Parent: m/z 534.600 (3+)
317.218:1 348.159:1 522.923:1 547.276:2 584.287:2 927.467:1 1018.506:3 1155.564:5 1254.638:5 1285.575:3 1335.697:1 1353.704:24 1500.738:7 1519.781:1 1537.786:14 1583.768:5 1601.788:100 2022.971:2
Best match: TM[Oxidation]VVHEK[hydroxyisobutyryl]QDDLGK (confidence 0.90)
Mods: oxidation on M2 and hydroxyisobutyrylation on K7; Monoisotopic mass: 1600.7767 Da; Bond coverage: 8 of 12; Protein's organism: Mus musculus; Order taken from the database: E6-K7, L11-K13
Fragment assignments:
317.218 1 y3
348.159 1 b3
522.923 1 ?
547.276 2 y5
584.287 2 b5
927.467 1 b7
1018.506 3 y8
1155.564 5 y9
1254.638 5 y10
1285.575 3 b10
1335.697 1 y11-H2O
1353.704 24 y11
1500.738 7 y12
1519.781 1 ?
1537.786 14 ?
1583.768 5 ?
1601.788 100 p
2022.971 2 ?

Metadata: This sample is of Mus musculus origin. Sample conditions: material: kidney. For digestion, trypsin was used. Measurements were performed with timsTOF Pro as the instrument. Fragment m/z values are singly charged equivalents where a charge could be assigned, and as recorded otherwise.